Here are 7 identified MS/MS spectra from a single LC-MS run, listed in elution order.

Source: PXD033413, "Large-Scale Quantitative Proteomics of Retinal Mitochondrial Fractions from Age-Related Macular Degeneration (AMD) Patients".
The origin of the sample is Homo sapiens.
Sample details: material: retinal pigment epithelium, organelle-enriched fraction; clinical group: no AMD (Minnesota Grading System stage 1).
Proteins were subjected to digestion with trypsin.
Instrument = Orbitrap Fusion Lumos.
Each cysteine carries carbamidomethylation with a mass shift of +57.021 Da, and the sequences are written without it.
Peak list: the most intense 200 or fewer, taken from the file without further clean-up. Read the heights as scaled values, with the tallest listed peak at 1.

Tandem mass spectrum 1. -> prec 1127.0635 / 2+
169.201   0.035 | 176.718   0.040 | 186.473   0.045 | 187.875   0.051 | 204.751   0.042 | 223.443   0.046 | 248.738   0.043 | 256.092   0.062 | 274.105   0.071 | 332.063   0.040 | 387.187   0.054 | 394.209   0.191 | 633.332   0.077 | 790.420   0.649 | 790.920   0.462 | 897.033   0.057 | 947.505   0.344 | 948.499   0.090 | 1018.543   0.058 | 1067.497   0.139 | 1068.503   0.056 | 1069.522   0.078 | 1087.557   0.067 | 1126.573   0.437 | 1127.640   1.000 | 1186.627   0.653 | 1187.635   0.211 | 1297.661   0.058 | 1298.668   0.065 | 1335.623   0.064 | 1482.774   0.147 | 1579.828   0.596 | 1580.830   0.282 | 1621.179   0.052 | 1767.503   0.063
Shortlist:
#1 GSELATDPPAQPAAPSTTSEVVK, 0.90
Calculated monoisotopic mass: 2252.1172 Da
Bond coverage: 7 of 22
Protein match: Membrane-associated phosphatidylinositol transfer protein 1 (PITPNM1, O00562)
Residues whose order the peaks leave open: G1-E3, A5-D7, P9-Q11, P12-A13, P15-K23
Fragment annotation:
1186.627 y12
790.420 y16^2
1579.828 y16
790.920 y16^2 isotope
947.505 y9
1580.830 y16 isotope
1187.635 y12 isotope
394.209 internal PPAQ
1482.774 y15
1067.497 b11
274.105 b3
1298.668 y13-NH3 isotope
256.092 b3-H2O
1018.543 y10
1297.661 y13-NH3
1068.503 b11 isotope
387.187 b4

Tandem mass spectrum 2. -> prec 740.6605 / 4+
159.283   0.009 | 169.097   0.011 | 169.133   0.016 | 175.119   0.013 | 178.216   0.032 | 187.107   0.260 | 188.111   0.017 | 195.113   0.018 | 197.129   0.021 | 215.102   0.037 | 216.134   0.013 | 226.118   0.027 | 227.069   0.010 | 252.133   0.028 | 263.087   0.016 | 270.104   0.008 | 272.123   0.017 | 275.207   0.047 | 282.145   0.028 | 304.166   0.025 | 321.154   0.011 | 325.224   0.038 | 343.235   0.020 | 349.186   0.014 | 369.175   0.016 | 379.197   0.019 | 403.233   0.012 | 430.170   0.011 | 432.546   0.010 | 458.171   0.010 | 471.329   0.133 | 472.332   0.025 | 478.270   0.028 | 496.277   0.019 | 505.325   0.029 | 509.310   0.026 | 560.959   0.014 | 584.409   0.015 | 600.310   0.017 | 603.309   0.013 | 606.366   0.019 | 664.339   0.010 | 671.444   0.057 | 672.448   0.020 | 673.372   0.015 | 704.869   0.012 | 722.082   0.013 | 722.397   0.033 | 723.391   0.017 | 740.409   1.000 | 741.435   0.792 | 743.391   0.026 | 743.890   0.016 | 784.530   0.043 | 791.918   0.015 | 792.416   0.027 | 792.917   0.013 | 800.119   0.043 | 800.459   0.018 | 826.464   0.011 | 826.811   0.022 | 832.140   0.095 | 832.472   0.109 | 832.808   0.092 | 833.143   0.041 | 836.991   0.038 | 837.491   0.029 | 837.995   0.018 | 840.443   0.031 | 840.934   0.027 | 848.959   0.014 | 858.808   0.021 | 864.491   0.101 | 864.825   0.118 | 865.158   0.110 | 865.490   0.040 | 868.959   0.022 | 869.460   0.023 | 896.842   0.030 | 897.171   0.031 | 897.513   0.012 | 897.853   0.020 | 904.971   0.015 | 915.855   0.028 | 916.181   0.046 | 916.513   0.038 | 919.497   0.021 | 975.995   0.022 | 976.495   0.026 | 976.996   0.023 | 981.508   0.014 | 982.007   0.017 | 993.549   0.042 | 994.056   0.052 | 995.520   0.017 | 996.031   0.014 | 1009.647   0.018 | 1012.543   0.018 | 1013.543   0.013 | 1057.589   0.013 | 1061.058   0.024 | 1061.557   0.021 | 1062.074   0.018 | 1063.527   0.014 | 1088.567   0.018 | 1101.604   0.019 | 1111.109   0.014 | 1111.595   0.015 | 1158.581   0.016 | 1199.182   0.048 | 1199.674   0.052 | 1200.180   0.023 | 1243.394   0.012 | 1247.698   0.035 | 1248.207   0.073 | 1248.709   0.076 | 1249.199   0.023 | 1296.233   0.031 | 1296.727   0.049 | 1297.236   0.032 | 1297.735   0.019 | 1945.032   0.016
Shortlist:
#1 DVGPPPPVSKPSEPRPSPEPQISIPVKK, 0.99
Calculated monoisotopic mass: 2958.6179 Da
Bond coverage: 14 of 27
Protein match: Pyruvate dehydrogenase protein X component, mitochondrial (PDHX, O00330)
Residues whose order the peaks leave open: D1-V2, P7-S9, P11-E13, P14-E19, P20-Q21, P25-V26
Fragment annotation:
187.107 a2
471.329 y4
864.825 y24^3 isotope
865.158 y24^3 2nd isotope
832.472 y23^3 isotope
864.491 y24^3
832.140 y23^3
832.808 y23^3 2nd isotope
1248.709 y23^2 2nd isotope
1248.207 y23^2 isotope
671.444 y6
1199.674 y22^2 isotope
994.056 y18^2 isotope
1296.727 y24^2 isotope
1199.182 y22^2
275.207 y2
784.530 y7
993.549 y18^2
833.143 y23^3 3rd isotope
865.490 y24^3 3rd isotope
836.991 y15^2
325.224 internal PVK
215.102 b2
1247.698 y23^2
1297.236 y24^2 2nd isotope
897.171 y25^3 isotope
1296.233 y24^2
896.842 y25^3
505.325 y9^2
837.491 y15^2 isotope
915.855 y26^3
252.133 internal GPP
478.270 internal PPPVS
282.145 internal PSP
226.118 internal PQ
976.495 b19^2 isotope
509.310 internal PPVSK
472.332 y4 isotope
1200.180 y22^2 2nd isotope
976.996 b19^2 2nd isotope
975.995 b19^2
197.129 internal PV
672.448 y6 isotope
897.853 y25^3 3rd isotope
1297.735 y24^2 3rd isotope
837.995 y15^2 2nd isotope
1009.647 y9
195.113 internal PP
1088.567 b21^2
188.111 a2 isotope
272.123 b3
169.133 internal PV-CO
369.175 b4
584.409 y5
349.186 internal GPPP
1057.589 y19^2
216.134 internal SK
897.513 y25^3 2nd isotope
664.339 internal PSEPRP

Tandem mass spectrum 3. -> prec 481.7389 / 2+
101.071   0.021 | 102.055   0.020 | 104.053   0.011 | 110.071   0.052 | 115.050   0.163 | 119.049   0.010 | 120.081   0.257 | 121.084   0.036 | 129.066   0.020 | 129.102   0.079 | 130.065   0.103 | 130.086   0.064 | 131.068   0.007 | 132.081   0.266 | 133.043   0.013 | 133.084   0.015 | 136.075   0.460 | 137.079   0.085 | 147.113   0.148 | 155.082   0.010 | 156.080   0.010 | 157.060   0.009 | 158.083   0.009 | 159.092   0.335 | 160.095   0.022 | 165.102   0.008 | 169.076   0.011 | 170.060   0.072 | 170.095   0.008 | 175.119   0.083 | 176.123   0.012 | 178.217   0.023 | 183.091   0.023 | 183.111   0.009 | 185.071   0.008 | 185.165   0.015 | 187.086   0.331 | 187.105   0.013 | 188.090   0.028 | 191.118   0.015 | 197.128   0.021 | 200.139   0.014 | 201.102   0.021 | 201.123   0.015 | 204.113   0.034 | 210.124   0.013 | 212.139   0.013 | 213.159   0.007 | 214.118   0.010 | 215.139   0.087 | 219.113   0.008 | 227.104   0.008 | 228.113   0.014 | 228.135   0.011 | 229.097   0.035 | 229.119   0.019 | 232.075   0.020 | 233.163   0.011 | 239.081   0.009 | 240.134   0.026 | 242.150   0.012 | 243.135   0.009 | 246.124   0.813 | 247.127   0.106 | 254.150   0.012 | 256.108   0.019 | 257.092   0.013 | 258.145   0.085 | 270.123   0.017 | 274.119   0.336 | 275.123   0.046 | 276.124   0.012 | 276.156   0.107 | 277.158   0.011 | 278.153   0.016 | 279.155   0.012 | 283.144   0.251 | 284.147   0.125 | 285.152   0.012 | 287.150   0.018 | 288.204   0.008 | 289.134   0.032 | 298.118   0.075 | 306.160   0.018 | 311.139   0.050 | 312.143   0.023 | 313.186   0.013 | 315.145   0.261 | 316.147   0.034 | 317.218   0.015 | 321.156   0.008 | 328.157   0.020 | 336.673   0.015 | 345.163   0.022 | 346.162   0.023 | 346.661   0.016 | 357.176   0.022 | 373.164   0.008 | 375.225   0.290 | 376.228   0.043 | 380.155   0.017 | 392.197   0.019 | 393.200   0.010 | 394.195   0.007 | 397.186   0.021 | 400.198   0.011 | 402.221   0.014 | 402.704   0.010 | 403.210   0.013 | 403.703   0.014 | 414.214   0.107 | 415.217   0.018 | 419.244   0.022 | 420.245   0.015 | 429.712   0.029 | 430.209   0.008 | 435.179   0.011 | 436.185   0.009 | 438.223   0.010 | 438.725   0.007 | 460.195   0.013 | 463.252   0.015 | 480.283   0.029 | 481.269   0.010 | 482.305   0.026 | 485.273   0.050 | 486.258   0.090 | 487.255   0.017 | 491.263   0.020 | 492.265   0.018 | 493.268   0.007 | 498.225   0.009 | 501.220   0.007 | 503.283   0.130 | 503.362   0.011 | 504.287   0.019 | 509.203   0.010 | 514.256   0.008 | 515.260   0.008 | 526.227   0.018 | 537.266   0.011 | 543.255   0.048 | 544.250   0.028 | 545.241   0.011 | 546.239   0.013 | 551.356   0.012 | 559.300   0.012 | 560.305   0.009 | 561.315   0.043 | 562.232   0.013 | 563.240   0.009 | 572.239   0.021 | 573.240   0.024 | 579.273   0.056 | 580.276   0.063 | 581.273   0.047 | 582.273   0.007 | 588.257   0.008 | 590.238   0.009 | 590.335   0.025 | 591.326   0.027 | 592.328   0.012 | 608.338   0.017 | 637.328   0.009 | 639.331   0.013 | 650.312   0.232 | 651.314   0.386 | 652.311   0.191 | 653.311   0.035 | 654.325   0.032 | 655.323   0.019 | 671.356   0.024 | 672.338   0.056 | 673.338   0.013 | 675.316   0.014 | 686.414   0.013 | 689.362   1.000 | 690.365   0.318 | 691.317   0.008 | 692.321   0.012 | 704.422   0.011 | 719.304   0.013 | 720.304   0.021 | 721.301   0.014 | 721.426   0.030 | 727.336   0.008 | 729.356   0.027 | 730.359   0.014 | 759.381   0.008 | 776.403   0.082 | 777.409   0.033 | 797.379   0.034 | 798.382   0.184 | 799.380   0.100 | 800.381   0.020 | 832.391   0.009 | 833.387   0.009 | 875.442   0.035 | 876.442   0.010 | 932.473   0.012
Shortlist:
#1 SWWQVEK, 0.99
Calculated monoisotopic mass: 961.4658 Da
Bond coverage: 6 of 6
Protein match: Synaptic vesicle membrane protein VAT-1 homolog-like (VAT1L, Q9HCJ6)
Residues whose order the peaks leave open: none
Fragment annotation:
689.362 y5
246.124 a2
274.119 b2
159.092 imm. W
690.365 y5 isotope
375.225 y3
315.145 internal WQ
147.113 y1
503.283 y4
414.214 internal WQV
276.156 y2
247.127 a2 isotope
486.258 y4-NH3
258.145 y2-H2O
129.102 y1-H2O
130.086 y1-NH3
672.338 y5-NH3
485.273 y4-H2O
543.255 internal WQVE
275.123 b2 isotope
376.228 y3 isotope
875.442 y6
316.147 internal WQ isotope
429.712 y6-NH3^2
671.356 y5-H2O
160.095 imm. W isotope
357.176 internal QVE
101.071 imm. Q
102.055 imm. E
229.119 internal VE
504.287 y4 isotope
256.108 b2-H2O
287.150 internal WQ-CO
415.217 internal WQV isotope
336.673 y5-NH3^2
201.123 internal VE-CO
200.139 internal QV-CO
460.195 b3
673.338 y5-NH3 isotope
276.124 b2 2nd isotope
277.158 y2 isotope
228.135 internal QV
438.223 y6^2
876.442 y6 isotope
588.257 b4
373.164 internal WW
438.725 y6^2 isotope
Probable second peptide in the scan: YFACLMR [z=2] - y1 175.119, y2 306.160, b2 311.139, y3 419.244, y4 579.273, y5 650.312, y6 797.379

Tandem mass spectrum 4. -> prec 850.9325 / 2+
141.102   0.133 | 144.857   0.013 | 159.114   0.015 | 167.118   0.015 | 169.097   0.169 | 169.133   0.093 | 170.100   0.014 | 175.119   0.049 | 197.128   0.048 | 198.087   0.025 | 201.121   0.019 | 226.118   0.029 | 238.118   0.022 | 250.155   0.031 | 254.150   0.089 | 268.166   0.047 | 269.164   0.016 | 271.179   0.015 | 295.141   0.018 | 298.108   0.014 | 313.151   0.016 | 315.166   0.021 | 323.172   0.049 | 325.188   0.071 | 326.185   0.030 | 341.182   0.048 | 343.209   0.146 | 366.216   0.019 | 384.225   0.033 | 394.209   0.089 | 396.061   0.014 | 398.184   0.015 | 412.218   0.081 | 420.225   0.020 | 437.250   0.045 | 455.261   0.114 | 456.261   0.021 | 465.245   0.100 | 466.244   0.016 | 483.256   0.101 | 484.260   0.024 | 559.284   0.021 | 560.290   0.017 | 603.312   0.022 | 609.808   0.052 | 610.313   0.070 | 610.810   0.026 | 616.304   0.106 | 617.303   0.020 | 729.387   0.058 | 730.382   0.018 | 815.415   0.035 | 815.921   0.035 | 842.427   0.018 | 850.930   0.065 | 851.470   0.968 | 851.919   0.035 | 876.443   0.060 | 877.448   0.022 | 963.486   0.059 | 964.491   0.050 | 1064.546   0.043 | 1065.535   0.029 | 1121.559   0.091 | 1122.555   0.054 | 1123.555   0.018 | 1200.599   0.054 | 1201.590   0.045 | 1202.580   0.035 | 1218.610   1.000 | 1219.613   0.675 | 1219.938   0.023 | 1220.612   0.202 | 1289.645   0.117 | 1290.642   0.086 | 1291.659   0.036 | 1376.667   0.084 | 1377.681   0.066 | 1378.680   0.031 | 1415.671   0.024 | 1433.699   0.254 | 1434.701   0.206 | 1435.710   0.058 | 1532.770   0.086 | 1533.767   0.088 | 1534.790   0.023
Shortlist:
#1 APVGSAPGTSFLGSEPAR, 0.99
Calculated monoisotopic mass: 1699.8529 Da
Bond coverage: 14 of 17
Protein match: Phytanoyl-CoA dioxygenase domain-containing protein 1 (PHYHD1, Q5SRE7)
Residues whose order the peaks leave open: S10-F11, S14-E15, P16-A17
Fragment annotation:
1218.610 y12
1219.613 y12 isotope
1433.699 y15
1434.701 y15 isotope
1220.612 y12 2nd isotope
169.097 b2
343.209 y3
141.102 a2
1289.645 y13
455.261 a6
616.304 y6
483.256 b6
465.245 b6-H2O
169.133 internal PV-CO
1121.559 y11
394.209 b5-H2O
254.150 internal PVG
1533.767 y16 isotope
1290.642 y13 isotope
1532.770 y16
1376.667 y14
412.218 b5
325.188 b4
610.313 y12^2 isotope
1377.681 y14 isotope
850.930 precursor^2
963.486 y9
729.387 y7
1435.710 y15 2nd isotope
1200.599 y12-H2O
1122.555 y11 isotope
609.808 y12^2
964.491 y9 isotope
175.119 y1
197.128 internal PV
341.182 internal PVGS
268.166 b3
1064.546 y10
815.921 y17^2 isotope
815.415 y17^2
384.225 a5
1378.680 y14 2nd isotope
250.155 b3-H2O
326.185 y3-NH3
226.118 internal APG
610.810 y12^2 2nd isotope
484.260 b6 isotope
603.312 internal PGTSFL
315.166 internal VGSA
456.261 a6 isotope
559.284 y5
617.303 y6 isotope
1123.555 y11 2nd isotope
842.427 precursor-NH3^2
466.244 b6-H2O isotope
313.151 internal GSAP
170.100 b2 isotope

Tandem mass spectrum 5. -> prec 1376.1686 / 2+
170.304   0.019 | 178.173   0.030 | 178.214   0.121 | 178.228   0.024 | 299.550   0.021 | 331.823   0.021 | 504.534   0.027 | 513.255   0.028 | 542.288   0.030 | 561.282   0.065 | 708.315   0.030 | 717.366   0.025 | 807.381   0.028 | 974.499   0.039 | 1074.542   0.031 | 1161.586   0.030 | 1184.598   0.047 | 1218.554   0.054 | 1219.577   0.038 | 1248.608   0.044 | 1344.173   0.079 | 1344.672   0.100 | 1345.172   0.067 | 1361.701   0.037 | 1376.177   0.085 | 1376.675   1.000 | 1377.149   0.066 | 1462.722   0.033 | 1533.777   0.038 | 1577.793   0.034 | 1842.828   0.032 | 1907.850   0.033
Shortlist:
#1 TITSQWKEEDATLSSPAVVM[Oxidation]PTMGR, 0.90
Calculated monoisotopic mass: 2750.3255 Da
Bond coverage: 11 of 24
Protein match: Methylmalonate-semialdehyde/malonate-semialdehyde dehydrogenase [acylating], mitochondrial (ALDH6A1, Q02252)
Residues whose order the peaks leave open: T1-W6, K7-E8, E9-D10, P16-V18, P21-R25
Fragment annotation:
1344.672 precursor-CH4SO^2 isotope
1376.177 precursor^2
1344.173 precursor-CH4SO^2
1345.172 precursor-CH4SO^2 2nd isotope
561.282 y5
1218.554 b10
1248.608 y12
974.499 b8
1533.777 y15
1361.701 y13
1462.722 y14
1074.542 y10
1161.586 y11
708.315 y6
807.381 y7
717.366 b6

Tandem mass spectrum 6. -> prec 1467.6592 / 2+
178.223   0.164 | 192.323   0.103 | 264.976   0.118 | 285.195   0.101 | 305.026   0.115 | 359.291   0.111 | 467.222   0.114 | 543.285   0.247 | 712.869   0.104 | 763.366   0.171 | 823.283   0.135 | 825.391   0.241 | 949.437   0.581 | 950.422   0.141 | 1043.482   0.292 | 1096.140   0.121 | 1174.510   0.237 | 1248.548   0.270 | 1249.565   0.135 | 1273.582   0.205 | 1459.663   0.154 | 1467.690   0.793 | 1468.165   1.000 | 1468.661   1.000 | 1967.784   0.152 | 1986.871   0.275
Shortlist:
#1 SKGGNVGYGEPSDQADVVMSMTTDDFVK, 0.90
Calculated monoisotopic mass: 2933.3059 Da
Bond coverage: 8 of 27
Protein match: Hydroxysteroid dehydrogenase-like protein 2 (HSDL2, Q6YN16)
Residues whose order the peaks leave open: S1-V6, G7-Y8, G9-E10, P11-D13, Q14-V17, S20-M21, T22-K28
Fragment annotation:
949.437 b10
1043.482 y9
1248.548 b13
543.285 b6
825.391 y7
1174.510 y10
1273.582 y11
763.366 b8

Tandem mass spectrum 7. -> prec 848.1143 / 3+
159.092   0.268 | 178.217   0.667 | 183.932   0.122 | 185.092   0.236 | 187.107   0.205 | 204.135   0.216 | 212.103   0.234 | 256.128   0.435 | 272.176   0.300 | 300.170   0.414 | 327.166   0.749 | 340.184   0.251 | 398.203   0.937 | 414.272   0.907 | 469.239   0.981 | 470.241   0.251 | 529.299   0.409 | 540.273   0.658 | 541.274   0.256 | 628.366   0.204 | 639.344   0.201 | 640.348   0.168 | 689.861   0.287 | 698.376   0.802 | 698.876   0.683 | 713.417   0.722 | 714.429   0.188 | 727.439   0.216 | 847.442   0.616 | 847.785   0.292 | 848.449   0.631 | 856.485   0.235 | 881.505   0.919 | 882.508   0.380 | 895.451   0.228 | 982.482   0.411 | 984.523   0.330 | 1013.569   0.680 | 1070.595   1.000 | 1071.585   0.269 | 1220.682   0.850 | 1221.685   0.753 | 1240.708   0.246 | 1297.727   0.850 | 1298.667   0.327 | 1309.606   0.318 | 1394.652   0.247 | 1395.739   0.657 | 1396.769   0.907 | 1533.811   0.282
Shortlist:
#1 SPAAAPSRSSPAQTRPAGRPQQPAR, 0.90
Calculated monoisotopic mass: 2541.3273 Da
Bond coverage: 4 of 24
Protein match: Isoform 4 of Uncharacterized protein C6orf136 (C6orf136, Q5SQH8-4)
Residues whose order the peaks leave open: S1-P2, P6-R25
Fragment annotation:
398.203 b5
327.166 b4
256.128 b3
185.092 b2